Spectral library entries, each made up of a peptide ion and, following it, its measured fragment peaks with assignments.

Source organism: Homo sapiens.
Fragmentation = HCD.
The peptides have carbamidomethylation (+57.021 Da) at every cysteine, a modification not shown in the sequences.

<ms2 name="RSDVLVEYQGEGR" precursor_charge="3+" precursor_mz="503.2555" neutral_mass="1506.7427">
<peak_mz>571.319 418.204 799.429 136.076 709.325 670.389 458.234 546.262 838.366 232.140 299.061 529.236 359.166 272.171 642.392 820.355 771.432 543.325 606.307 173.092 937.438 292.129 821.344 247.107 275.101 175.119 415.035 962.488 264.629 528.252 229.118 201.087 605.810 167.055 361.182 181.097 597.304 265.118 359.028 541.785</peak_mz>
<abundance>999 707 674 510 508 454 439 386 349 228 224 217 206 176 142 140 127 121 113 93 92 92 83 77 70 67 67 67 62 61 60 60 58 57 53 51 49 45 41 39</abundance>
<annotation>"b5" "y4" "b7" "immonium Y" "y6" "b6" "b4" "y5" "y7" "y2" "" "y5-NH3" "b3" "" "a6" "y7-H2O" "a7" "a5" "" "" "y8" "int. YQ" "y7-NH3" "" "" "y1" "" "b8" "y5-H2O^2" "y5-H2O" "int. VE" "" "" "" "y3" "y3^2" "" "y5-NH3^2" "" ""</annotation>
</ms2>
Certainty: 99%

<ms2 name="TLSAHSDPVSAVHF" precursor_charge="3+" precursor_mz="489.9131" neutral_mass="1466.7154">
<peak_mz>187.144 110.072 303.145 560.283 498.194 477.242 712.326 756.404 285.135 296.135 215.139 340.125 694.316 395.204 951.452 278.125 548.265 627.300 169.134 777.427 576.311 402.213 958.465 237.134 793.384 480.183 809.378 676.306 143.118 852.384 225.098 539.255 367.211 678.367 473.252 156.077 383.167 834.375 142.123 591.326</peak_mz>
<abundance>999 644 609 302 277 245 223 156 128 127 126 123 116 107 99 95 94 91 83 82 80 73 72 70 69 66 66 64 62 58 56 55 51 50 48 48 45 42 42 42</abundance>
<annotation>"a2" "immonium H" "y2" "y5" "" "" "b7" "y7" "y2-H2O" "int. SAH" "b2" "int. HSD" "b7-H2O" "int. SAVH" "" "int. SAH-H2O" "y10^2" "y12^2" "" "" "" "y3" "y9" "int. VH" "" "" "b8" "" "" "" "int. HS" "y10-H2O^2" "" "" "y4" "" "int. SAHS" "" "" "int. PVSAVH"</annotation>
</ms2>
Certainty: 99%

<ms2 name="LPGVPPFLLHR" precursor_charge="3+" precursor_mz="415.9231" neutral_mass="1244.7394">
<peak_mz>440.266 425.265 538.351 782.471 879.523 312.179 595.329 155.083 351.205 175.120 685.420 391.739 254.151 120.082 378.228 464.292 342.183 448.259 367.236 708.415 226.156 339.240 567.334 568.346 269.678 709.410 183.150 323.210 217.134 110.073 680.422 245.129 358.215 224.633 129.103 455.268 295.153 210.635 420.264 268.167</peak_mz>
<abundance>999 626 510 447 342 338 299 297 288 273 262 240 203 201 133 125 123 121 111 110 96 89 80 73 71 71 69 64 62 59 50 35 32 31 29 29 28 27 26 26</abundance>
<annotation>"y7^2" "y3" "y4" "y6" "y7" "y2" "int. PGVPPF" "int. PG" "int. PGVP" "y1" "y5" "y6^2" "int. PGV" "immonium F" "y10^3" "b5" "int. PPF" "int. PGVPP" "b4" "b7" "" "a4" "" "" "y4^2" "" "a2" "" "int. PF-CO" "immonium H" "a7" "int. PF" "int. PFL" "" "" "int. PPFL" "y2-NH3" "" "" "b3"</annotation>
</ms2>
Certainty: 99%

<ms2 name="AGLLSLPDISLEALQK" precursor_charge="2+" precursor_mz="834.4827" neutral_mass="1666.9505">
<peak_mz>1113.615 311.171 424.255 242.150 1313.731 726.367 442.267 459.292 396.261 788.450 327.239 839.450 537.340 310.212 1226.699 901.534 414.271 266.150 213.087 329.182 197.128 588.336 379.234 326.171 655.331 527.356 201.123 355.234 557.310 967.508 395.193 296.196 701.419 254.150 510.333 514.287 397.246 492.318 423.296 509.345</peak_mz>
<abundance>999 548 422 351 161 139 136 130 120 111 96 93 91 89 86 84 79 77 76 73 73 70 69 65 62 57 56 55 54 51 50 47 45 45 45 45 44 43 42 42</abundance>
<annotation>"y10" "" "b5-H2O" "b3" "y12" "" "b5" "y4" "" "y7" "a4" "" "b6-H2O" "" "y11" "y8" "a5" "" "int. PD" "" "" "y5" "" "int. LPD" "int. PDISLE" "" "int. LS" "b4" "y10^2" "" "" "" "y6" "" "" "" "" "" "" ""</annotation>
</ms2>
Certainty: 99%

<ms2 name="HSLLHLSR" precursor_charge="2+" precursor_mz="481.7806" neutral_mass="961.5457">
<peak_mz>825.494 110.072 472.777 738.463 225.098 625.379 835.478 512.294 129.102 175.118 136.076 375.235 120.081 290.161 338.180 539.443 465.207 147.113 330.662 470.541 262.149 364.233 488.318 320.170 130.086 160.122 313.190 197.104 293.632 259.969 195.352 156.076 176.086 124.934 126.286</peak_mz>
<abundance>999 993 822 734 415 395 378 303 227 175 78 74 70 57 55 54 51 51 50 50 49 49 48 47 44 43 39 38 37 36 34 33 32 26 24</abundance>
<annotation>"y7" "immonium H" "parent-H2O^2" "y6" "b2" "y5" "" "y4" "" "y1" "" "y3" "" "" "b3" "" "" "" "" "" "y2" "int. LLH" "" "b3-H2O" "" "" "y5^2" "a2" "" "" "" "" "" "" ""</annotation>
</ms2>
Certainty: 99%